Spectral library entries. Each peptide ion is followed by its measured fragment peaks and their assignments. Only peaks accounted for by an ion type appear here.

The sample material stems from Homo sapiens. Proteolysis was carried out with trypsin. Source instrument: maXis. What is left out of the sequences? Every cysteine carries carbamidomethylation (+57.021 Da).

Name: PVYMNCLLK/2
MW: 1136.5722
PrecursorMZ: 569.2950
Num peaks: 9
197.126 6 b2
360.189 5 b3
501.246 6 NCLL internal
630.332 7 y5-NH3
647.364 14 y5
765.316 9 b6
778.390 35 y6
941.464 100 y7
1040.518 34 y8
Match confidence: very high

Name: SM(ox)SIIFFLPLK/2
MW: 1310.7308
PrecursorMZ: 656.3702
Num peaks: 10
357.249 79 y3
417.181 20 b4-H2O
435.191 14 b4
470.338 24 y4
764.473 32 y6
877.560 100 y7
990.632 27 y8
1060.659 10 y9-NH3
1077.676 64 y9
1311.740 16 p
Match confidence: very high